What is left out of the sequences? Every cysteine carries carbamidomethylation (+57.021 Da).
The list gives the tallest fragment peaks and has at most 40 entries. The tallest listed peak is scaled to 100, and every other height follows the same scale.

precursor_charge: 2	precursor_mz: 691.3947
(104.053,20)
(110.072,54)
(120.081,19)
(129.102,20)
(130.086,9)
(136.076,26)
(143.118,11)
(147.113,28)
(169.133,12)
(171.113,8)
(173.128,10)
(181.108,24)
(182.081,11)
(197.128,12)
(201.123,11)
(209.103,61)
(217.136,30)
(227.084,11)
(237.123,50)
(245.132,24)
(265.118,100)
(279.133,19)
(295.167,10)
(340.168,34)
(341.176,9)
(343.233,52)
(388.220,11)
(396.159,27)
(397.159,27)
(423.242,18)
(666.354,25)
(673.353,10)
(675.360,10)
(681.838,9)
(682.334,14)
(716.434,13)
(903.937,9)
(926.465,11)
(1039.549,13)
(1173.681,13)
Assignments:
  147.11 y1 +K
  343.23 y3 +PV
  716.43 y6 +PYL
  1173.68 y11
  209.10 b2 +HA
  666.35 b7
  926.47 b9 +PY
  1039.55 b10 +L
  129.10 y1-H2O
  130.09 y1-NH3
  181.11 a2
  110.07 H immonium
  136.08 Y immonium
Suggested sequence: HASSLGLPYLPVK
Confidence: fair
Precursor neutral mass: 1380.775 Da

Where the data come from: Peptides were produced with trypsin as the protease. Which instrument and fragmentation? Q Exactive HF and HCD.